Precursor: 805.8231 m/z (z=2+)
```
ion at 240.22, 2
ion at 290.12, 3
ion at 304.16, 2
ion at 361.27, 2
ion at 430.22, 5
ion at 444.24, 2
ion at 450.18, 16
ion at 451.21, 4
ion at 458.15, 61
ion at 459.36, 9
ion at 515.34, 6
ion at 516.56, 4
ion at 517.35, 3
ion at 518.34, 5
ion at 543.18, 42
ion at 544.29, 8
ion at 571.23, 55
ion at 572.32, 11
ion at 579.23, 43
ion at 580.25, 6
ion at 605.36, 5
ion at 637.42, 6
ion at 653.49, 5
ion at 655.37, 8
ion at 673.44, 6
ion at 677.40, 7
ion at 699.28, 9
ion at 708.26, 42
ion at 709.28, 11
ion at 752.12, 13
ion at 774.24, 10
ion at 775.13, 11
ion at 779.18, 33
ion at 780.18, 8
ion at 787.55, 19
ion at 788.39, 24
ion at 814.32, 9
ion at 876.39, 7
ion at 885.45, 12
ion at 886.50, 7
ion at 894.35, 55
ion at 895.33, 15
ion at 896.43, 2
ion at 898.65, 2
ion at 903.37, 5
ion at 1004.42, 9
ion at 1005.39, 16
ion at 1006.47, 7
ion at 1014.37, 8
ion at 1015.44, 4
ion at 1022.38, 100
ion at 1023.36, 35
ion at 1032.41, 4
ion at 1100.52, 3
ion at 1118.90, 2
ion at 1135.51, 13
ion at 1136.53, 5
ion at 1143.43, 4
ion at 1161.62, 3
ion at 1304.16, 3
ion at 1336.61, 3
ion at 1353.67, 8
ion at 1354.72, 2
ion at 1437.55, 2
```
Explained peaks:
| m/z | ion |
|---|---|
| 290.12 | y2+ |
| 450.18 | y3+ |
| 579.23 | y4+ |
| 708.26 | y5+ |
| 779.18 | y6+ |
| 894.35 | y7+ |
| 1022.38 | y8+ |
| 1135.51 | y9+ |
| 1353.67 | y10+ |
| 677.40 | y10++ |
| 903.37 | b7+ |
| 1032.41 | b8+ |
| 1161.62 | b9+ |
| 876.39 | y7-H2O+ |
| 1005.39 | y8-NH3+ |
| 1336.61 | y10-NH3+ |
| 240.22 | b2-H2O+ |
| 458.15 | b3-H2O+ |
| 571.23 | b4-H2O+ |
| 699.28 | b5-H2O+ |
| 814.32 | b6-H2O+ |
| 885.45 | b7-H2O+ |
| 1014.37 | b8-H2O+ |
| 1143.43 | b9-H2O+ |
| 1004.42 | y8-H2O+ or a8+ |
| 451.21 | y3+ isotope |
| 580.25 | y4+ isotope |
| 709.28 | y5+ isotope |
| 780.18 | y6+ isotope |
| 895.33 | y7+ isotope |
| 1006.47 | y8-NH3+ isotope |
| 1023.36 | y8+ isotope |
| 1136.53 | y9+ isotope |
| 1354.72 | y10+ isotope |
Peptide matches:
1. EQW(diox)IQDAEEC(cam)DR [probable]
Mass error: +0.1 ppm; Matched intensity: 73%; Backbone bonds with an ion: 9 of 11; Protein: Pre-mRNA-processing factor 6 (PRPF6, O94906); Location: 504-515; Organism: Homo sapiens; Precursor neutral mass: 1609.632 Da

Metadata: Species of origin: Homo sapiens. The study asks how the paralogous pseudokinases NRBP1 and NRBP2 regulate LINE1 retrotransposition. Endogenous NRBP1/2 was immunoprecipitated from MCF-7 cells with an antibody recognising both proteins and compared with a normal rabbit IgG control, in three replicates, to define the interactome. Recorded for this sample: strain: MCF-7; material: cells; extract: immunoprecipitate, in-gel trypsin digest. The peptides result from digestion with trypsin. Low-resolution MS/MS; allow 0.5 m/z on fragment masses.